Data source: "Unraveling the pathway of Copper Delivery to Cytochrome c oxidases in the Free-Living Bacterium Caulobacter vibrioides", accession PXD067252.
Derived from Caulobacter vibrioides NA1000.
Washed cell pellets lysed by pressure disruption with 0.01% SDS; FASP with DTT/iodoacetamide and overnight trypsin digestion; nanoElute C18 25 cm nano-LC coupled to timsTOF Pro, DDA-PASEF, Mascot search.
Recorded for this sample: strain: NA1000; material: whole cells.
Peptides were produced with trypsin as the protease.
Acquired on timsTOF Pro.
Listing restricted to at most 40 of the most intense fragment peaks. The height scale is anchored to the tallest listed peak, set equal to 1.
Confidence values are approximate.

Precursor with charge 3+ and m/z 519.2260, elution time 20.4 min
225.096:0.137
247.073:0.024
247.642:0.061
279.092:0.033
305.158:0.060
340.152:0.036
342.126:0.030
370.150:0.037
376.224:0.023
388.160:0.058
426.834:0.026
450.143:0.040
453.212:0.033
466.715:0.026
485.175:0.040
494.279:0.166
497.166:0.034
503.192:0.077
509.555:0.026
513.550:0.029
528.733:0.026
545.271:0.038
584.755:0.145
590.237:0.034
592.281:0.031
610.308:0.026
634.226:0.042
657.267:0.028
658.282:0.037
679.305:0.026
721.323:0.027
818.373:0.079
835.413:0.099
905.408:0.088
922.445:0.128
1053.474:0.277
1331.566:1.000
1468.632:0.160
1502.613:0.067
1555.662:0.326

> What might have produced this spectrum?
SHYDMSPEDYRR, secure

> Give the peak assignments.
y10 (1331.57); precursor (1555.66); y8 (1053.47); y3 (494.28); y11 (1468.63); y9²⁺ (584.76); b2 (225.10); y7 (922.45); y6 (835.41); y7-NH3 (905.41); y6-NH3 (818.37); b4 (503.19); y3²⁺ (247.64); y4²⁺ (305.16); b3 (388.16); b5 (634.23); b4-H2O (485.18); b3-H2O (370.15); int(YDMS) (497.17); y7-NH3²⁺ (453.21); y4-NH3 (592.28); int(PED) (342.13); precursor-NH3³⁺ (513.55); y5-NH3 (721.32); int(DM) (247.07)

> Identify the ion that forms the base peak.
At m/z 1331.566: y10, corresponding to the last 10 residues (YDMSPEDYRR), charge 1+.

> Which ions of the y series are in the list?
y3, y4, y6, y7, y8, y9, y10 and y11.

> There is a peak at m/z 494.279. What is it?
m/z 494.279 is assigned as y3, that is, the last 3 residues (YRR), charge 1+.